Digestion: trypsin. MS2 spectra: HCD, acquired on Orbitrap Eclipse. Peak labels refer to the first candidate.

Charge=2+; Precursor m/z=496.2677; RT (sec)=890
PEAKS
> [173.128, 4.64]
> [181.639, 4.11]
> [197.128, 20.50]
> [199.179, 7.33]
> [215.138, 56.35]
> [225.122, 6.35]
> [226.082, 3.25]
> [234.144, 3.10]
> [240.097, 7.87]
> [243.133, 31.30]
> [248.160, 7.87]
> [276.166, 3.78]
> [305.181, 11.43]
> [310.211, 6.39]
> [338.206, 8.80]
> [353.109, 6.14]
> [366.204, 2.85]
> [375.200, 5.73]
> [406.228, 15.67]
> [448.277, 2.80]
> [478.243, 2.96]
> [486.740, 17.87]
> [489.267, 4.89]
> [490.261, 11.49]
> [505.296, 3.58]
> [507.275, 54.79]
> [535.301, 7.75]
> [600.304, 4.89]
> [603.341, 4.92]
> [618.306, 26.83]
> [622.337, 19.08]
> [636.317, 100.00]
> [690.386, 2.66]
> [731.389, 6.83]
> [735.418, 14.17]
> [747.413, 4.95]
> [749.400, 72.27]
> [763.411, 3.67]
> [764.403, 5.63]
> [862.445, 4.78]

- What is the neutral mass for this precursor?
  Result 990.521 Da; calc: (m/z − 1.00728) × 2.

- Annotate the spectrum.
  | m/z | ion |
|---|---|
| 248.16 | y2 +TK |
| 305.18 | y3 +G |
| 406.23 | y4 +T |
| 507.28 | y5 +T |
| 636.32 | y6 +E |
| 749.40 | y7 +I |
| 375.20 | y7++ |
| 243.13 | b2 +EL |
| 489.27 | y5-H2O |
| 618.31 | y6-H2O |
| 731.39 | y7-H2O |
| 225.12 | b2-H2O |
| 338.21 | b3-H2O |
| 215.14 | a2 |

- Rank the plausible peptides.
  ELIETTGTK
Assignment confidence: 0.99

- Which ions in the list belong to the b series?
  b2.

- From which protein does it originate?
  FAS1 domain-containing protein YLR001C (YLR001C, Q07895), residues 615 to 623.

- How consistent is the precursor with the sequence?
  Error -2.5 ppm vs. calculated m/z 496.2689.

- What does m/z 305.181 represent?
  The ion y3 accounts for m/z 305.181: the last 3 residues (GTK), charge 1+.